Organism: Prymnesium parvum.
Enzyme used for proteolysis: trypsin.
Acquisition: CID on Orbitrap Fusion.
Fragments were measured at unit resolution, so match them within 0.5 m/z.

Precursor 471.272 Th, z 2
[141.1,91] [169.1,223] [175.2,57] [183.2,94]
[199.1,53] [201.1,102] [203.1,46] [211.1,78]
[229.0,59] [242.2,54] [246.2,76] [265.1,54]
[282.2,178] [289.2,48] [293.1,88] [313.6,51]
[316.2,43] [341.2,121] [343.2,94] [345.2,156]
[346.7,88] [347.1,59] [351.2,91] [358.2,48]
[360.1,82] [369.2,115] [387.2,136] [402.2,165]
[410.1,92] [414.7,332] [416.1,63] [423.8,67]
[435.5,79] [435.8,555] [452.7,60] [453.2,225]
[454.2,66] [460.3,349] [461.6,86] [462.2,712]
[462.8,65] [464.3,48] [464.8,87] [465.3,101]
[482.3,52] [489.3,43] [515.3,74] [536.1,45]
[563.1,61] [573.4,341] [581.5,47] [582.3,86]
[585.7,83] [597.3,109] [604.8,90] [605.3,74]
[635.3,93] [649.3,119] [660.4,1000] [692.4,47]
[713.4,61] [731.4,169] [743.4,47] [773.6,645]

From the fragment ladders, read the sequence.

Since the precursor at m/z 471.272 has charge 2+, its neutral mass is 940.529 Da.

y series, read from the C-terminus, beginning at water plus a proton (19.018):
y1 175.2: +156.2 = R
y2 246.2: +71.0 = A
y3 345.2: +99.0 = V
y4 460.3: +115.1 = D
y5 573.4: +113.1 = L/I
y6 660.4: +87.0 = S
y7 773.6: +113.2 = L/I
How far from the last y ion to MH+? 167.9 = maybe A + P; order not shown

b ladder, read from the N-terminal end, beginning with a proton (1.007):
b2 169.1: +168.1 = maybe A + P; order not shown
b3 282.2: +113.1 = L/I
b4 369.2: +87.0 = S
b5 482.3: +113.1 = L/I
b6 597.3: +115.0 = D
Remaining mass between the last b ion and MH+ - H2O: 326.2 = maybe Y + Y

These steps get as far as {168.1}LSLDVAR, leaving the gaps open. L = Leu or Ile.

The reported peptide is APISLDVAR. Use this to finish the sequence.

168.1 Da is AP, whose residues add up to 168.090.
Calculated mass 940.534 Da; observed 940.529 Da.

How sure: 0.99
Interpreted peaks:
a2+ 141.1
b2+ 169.1
y1+ 175.2
y2+ 246.2
b3+ 282.2
a4+ 341.2
y3+ 345.2
b4-H2O+ 351.2
b4+ 369.2
y7++ 387.2
y8++ 435.8
y4+ 460.3
prec-H2O++ 462.2
b5-H2O+ 464.3
b5+ 482.3
y5+ 573.4
b6+ 597.3
y6+ 660.4
y7+ 773.6